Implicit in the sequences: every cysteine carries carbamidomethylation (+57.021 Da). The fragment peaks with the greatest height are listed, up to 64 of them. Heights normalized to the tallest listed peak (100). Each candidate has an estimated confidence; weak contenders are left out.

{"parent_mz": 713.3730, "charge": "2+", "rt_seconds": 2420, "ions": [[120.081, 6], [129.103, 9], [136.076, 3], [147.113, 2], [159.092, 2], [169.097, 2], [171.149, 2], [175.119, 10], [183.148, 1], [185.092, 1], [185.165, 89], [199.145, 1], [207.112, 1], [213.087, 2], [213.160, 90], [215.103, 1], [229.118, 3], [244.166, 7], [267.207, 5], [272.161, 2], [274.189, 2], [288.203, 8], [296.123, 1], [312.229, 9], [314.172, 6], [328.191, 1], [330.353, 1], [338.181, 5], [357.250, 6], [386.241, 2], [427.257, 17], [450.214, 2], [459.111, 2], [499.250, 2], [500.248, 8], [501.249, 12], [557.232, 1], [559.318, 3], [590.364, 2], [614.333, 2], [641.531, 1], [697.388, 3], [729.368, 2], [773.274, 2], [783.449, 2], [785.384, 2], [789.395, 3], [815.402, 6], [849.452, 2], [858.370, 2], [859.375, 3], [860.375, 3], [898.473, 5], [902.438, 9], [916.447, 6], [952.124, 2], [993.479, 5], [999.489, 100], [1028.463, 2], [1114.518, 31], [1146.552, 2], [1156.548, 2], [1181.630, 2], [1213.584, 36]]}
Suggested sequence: IVVDPSSNLYYR - 99%
Elemental formula: C65H100N16O20 | Error: +1.0 ppm | Intensity explained: 78% | Source protein: Cyclic nucleotide-gated channel alpha-3 (CNGA3, Q16281) | Position in protein: 159-170 | Protein's organism: Homo sapiens | Order taken from the database: I1-V2, S7-N8
Marked peaks: 175.119 (y(1)), 338.181 (y(2)), 501.249 (y(3)), 614.333 (y(4)), 815.402 (y(6)), 902.438 (y(7)), 999.489 (y(8)), 500.248 (y(8)(2+)), 1114.518 (y(9)), 1213.584 (y(10)), 213.160 (b(2)), 312.229 (b(3)), 427.257 (b(4)), 185.165 (a(2)), 171.149 (int VV-CO), 185.092 (int PS), 199.145 (int VV), 213.087 (int DP), 215.103 (int VD), 314.172 (int VVD), 499.250 (int PSSNL), 136.076 (imm. Y)

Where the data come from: The specimen is from Homo sapiens. The data were collected using HCD fragmentation.